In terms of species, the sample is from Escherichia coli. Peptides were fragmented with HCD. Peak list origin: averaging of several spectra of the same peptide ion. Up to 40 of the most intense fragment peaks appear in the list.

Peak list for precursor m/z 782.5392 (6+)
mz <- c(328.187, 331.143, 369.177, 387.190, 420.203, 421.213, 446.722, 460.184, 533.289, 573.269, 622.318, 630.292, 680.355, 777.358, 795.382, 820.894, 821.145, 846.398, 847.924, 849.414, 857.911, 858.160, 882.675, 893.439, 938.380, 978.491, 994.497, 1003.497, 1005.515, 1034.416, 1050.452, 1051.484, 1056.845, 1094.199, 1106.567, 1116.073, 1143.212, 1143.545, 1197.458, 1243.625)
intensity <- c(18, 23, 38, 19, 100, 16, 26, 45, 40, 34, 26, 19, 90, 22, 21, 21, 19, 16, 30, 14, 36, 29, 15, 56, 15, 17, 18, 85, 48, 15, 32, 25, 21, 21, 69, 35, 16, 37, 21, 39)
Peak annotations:
420.203	y3
533.289	y4
680.355	y5
795.382	y6
446.722	y7^2
1005.515	y8
1106.567	y9
1243.625	y10
622.318	y10^2
847.924	y14^2
1003.497	y17^2
1116.073	y19^2
1056.845	y27^3
1143.545	y29^3
460.184	b4
573.269	b5
630.292	b6
777.358	b7
1050.452	b10
994.497	y17-H2O^2
328.187	internal DLV
331.143	internal C[Carbamidomethyl]LG
387.190	internal SADL
421.213	y3 M+1
Peptide candidates:
1. DLAC[Carbamidomethyl]LGFSADLVMQ[Deamidated]SFC[Carbamidomethyl]HTAAYPKPVDVNTHHTLPDFIMNR, leaning
2. DLAC[Carbamidomethyl]LGFSADLVMQSFC[Carbamidomethyl]HTAAYPKPVDVN[Deamidated]THHTLPDFIMNR, doubtful
The peaks do not settle the modification site.